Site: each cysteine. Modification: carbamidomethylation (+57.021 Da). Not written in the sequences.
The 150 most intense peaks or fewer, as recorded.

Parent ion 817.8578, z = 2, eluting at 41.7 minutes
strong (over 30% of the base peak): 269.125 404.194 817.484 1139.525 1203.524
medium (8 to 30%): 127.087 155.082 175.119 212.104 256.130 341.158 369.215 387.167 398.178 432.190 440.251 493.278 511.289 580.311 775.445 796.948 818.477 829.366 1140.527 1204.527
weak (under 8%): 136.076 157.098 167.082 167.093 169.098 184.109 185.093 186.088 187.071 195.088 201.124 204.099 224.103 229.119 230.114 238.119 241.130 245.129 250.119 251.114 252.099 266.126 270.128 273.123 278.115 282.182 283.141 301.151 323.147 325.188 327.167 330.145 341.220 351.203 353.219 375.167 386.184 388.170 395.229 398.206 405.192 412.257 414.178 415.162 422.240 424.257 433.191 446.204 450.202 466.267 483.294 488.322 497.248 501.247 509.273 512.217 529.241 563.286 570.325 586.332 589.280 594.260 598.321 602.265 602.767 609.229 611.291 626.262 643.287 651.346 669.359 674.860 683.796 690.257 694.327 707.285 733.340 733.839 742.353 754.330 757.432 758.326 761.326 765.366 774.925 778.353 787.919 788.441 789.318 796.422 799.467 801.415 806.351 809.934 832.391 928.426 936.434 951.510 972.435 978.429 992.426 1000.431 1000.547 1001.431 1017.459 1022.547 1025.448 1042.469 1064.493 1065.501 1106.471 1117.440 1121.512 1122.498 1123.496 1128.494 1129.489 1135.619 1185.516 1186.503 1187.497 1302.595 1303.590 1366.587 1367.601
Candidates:
  GPNYPNYAM[Oxidation]NVGHQG (very high)
Monoisotopic mass: 1633.6943 Da | Precursor mass error: +4.1 ppm | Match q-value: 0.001 | Stretches of unproven order: G1-P2, Q14-G15
Fragment annotation:
127.087 a2
136.076 imm(Y)
155.082 b2
186.088 y2-H2O
187.071 y2-NH3
204.099 y2
241.130 a3
251.114 b3-H2O
252.099 b3-NH3
269.125 b3
270.128 b3 isotope
323.147 y3-H2O
341.158 y3
375.167 int PNY
398.178 y4
404.194 a4
414.178 b4-H2O
415.162 b4-NH3
432.190 b4
433.191 b4 isotope
446.204 int PNYA
497.248 y5
501.247 a5
512.217 b5-NH3
529.241 b5
594.260 y6-NH3
602.265 y11^2+
602.767 y11^2+ isotope
611.291 y6
626.262 b6-NH3
643.287 b6
683.796 y12^2+
694.327 y7-CH4SO
707.285 int PNYAM[Oxidation]N
758.326 y7
765.366 y8-CH4SO
778.353 a7
789.318 b7-NH3
806.351 b7
829.366 y8
928.426 y9-CH4SO
992.426 y9
1042.469 y10-CH4SO
1106.471 y10
1139.525 y11-CH4SO
1140.527 y11-CH4SO isotope
1186.503 y11-NH3
1187.497 y11-NH3 isotope
1203.524 y11
1204.527 y11 isotope
1302.595 y12-CH4SO
1303.590 y12-CH4SO isotope
1366.587 y12
1367.601 y12 isotope

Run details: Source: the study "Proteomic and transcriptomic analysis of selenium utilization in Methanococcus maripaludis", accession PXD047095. The analysed material came from Methanococcus maripaludis. The proteins were cleaved with trypsin. Instrument: Q Exactive (fragmentation by HCD).